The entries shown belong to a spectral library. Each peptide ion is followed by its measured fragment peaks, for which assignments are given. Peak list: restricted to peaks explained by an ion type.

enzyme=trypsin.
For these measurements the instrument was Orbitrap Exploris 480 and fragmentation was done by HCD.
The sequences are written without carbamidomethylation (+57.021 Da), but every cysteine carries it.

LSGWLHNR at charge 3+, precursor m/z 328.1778
```
110.071 16 H immonium
117.066 9 internal SG-CO
145.061 9 internal SG
159.092 100 W immonium
173.128 12 a2
175.119 19 y1
213.614 17 y3²⁺
216.113 13 internal GW-CO
244.108 20 internal GW
270.156 16 y4²⁺
289.162 23 y2
331.140 25 internal SGW
354.682 16 y5-NH3²⁺
363.195 13 y5²⁺
391.706 21 y6²⁺
409.195 8 y3-NH3
426.220 91 y3
435.222 31 y7²⁺
539.305 87 y4
725.384 12 y5
```
Estimated confidence: 99%